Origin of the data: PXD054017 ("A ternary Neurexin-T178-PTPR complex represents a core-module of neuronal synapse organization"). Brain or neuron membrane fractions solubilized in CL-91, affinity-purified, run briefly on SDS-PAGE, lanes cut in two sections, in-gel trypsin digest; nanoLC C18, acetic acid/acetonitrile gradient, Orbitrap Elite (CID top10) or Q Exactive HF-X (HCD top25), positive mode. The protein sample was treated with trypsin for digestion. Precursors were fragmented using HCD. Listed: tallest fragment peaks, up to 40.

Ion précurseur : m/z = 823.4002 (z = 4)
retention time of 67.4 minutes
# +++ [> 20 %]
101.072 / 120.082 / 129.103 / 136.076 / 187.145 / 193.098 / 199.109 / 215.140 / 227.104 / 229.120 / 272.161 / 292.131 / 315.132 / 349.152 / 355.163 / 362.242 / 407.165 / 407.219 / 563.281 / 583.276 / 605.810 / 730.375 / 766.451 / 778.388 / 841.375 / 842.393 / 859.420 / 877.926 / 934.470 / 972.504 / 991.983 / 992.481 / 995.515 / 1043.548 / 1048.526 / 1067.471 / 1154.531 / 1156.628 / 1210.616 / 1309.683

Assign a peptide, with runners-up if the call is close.
TLGYQYDPEQLDLAENMVSQNDGSFISKK [0.99]

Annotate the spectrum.
- y3 +SKK, 362.242
- y7, 766.451
- y9 +ND, 995.515
- y11 +SQ, 1210.616
- y11^2, 605.810
- y12 +V, 1309.683
- y16^2, 877.926
- y17^2 +L, 934.470
- y18^2 +D, 991.983
- y19^2 +L, 1048.526
- b2 +TL, 215.140
- b3 +G, 272.161
- b5 +YQ, 563.281
- b7 +YD, 841.375
- b9 +PE, 1067.471
- y1-H2O, 129.103
- a2, 187.145
- int PE-CO, 199.109
- int PE, 227.104
- int LD, 229.120
- int YQ, 292.131
- int AEN, 315.132
- int GYQ, 349.152
- int PEQ, 355.163
- int PEQLD, 583.276
- immonium Q, 101.072
- immonium F, 120.082
- immonium Y, 136.076
- y18^2 iso1, 992.481

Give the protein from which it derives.
Nectin-1 (Nectin1, Q9JKF6, Mus musculus), residues 483 to 511; the same sequence is also encoded elsewhere (other genes: 3).